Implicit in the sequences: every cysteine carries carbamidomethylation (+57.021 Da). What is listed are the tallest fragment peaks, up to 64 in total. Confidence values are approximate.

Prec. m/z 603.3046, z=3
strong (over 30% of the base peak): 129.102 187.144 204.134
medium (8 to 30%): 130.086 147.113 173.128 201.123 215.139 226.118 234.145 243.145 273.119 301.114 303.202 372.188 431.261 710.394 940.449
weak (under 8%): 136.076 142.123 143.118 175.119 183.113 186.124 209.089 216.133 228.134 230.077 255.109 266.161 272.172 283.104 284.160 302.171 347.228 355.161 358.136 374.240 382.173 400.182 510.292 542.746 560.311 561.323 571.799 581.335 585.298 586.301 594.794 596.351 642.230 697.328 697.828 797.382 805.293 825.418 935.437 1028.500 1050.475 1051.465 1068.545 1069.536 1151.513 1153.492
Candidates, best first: {"TISINKTDGCHAYLSK": 0.99}
Modifications: only the fixed ones; Elemental formula: C77H126N22O26S; Share of listed intensity explained: 45%; Bonds covered: 11 of 15; Taxon: Homo sapiens; Order not shown by the fragments: T1-I2, N5-K6, G9-H11
Interpreted peaks: [(187.14, "a2"), (129.10, "y1-H2O"), (234.15, "y2"), (147.11, "y1"), (215.14, "b2"), (130.09, "y1-NH3"), (1151.51, "y10"), (347.23, "y3"), (510.29, "y4"), (136.08, "imm Y"), (797.38, "y14++"), (935.44, "y8"), (581.34, "y5"), (1050.48, "y9"), (697.83, "y12++ 13C"), (216.13, "y2-H2O"), (302.17, "b3"), (697.33, "y12++"), (284.16, "b3-H2O")]

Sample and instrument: The sample was sourced from Homo sapiens. Sample conditions: material: lung tissue; clinical group: lung squamous cell carcinoma tumor; method: label-free LC-MS/MS, Q Exactive, basic reversed-phase fractionation; fraction: bRPLC fraction 03. Fragmentation mode: HCD.